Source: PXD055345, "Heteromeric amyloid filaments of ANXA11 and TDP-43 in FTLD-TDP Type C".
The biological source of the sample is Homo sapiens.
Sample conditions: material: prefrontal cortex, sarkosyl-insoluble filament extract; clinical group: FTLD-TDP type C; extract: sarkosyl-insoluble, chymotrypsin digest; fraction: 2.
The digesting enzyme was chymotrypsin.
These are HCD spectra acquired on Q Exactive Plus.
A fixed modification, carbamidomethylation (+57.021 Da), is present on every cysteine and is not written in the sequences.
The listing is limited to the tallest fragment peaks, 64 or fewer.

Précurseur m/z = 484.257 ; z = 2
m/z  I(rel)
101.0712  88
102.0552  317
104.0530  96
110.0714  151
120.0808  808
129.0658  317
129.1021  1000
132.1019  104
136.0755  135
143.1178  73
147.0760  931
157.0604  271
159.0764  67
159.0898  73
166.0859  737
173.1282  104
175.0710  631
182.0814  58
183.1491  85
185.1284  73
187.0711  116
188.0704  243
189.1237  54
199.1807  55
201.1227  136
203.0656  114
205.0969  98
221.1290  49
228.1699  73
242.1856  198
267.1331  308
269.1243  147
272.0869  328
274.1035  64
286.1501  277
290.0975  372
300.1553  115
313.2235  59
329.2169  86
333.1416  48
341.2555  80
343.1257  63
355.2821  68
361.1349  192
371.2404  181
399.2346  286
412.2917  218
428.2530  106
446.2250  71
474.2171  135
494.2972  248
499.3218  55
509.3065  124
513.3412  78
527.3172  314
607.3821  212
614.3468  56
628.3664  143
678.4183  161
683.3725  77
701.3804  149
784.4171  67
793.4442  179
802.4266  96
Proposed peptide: SSDALKVTF [very strong]
Modified residues: none
Monoisotopic mass: 966.5022 Da
Intensity explained: 62%
Backbone bonds with an ion: 6 of 8
Protein: Retrotransposon Gag-like protein 8C (RTL8C, A6ZKI3)
Residues: 59-67
Interpreted peaks:
a2: 147.0760
F immonium: 120.0808
y1: 166.0859
b2: 175.0710
b3: 290.0975
b3-H2O: 272.0869
y2: 267.1331
b2-H2O: 157.0604
y4: 494.2972
internal ALKV: 412.2917
y5: 607.3821
internal LK: 242.1856
b4: 361.1349
y7: 793.4442
y6: 678.4183
b7: 701.3804
internal VT: 201.1227
b5: 474.2171
internal DA: 187.0711
internal DAL: 300.1553
internal SD: 203.0656
internal DALK: 428.2530
internal VT-CO: 173.1282
b8: 802.4266
internal KVT: 329.2169
internal LKV: 341.2555
b7-H2O: 683.3725
internal KV: 228.1699
internal AL: 185.1284
a5: 446.2250
b8-H2O: 784.4171
internal DA-CO: 159.0764
internal SDA: 274.1035
b4-H2O: 343.1257
internal ALK: 313.2235
a4: 333.1416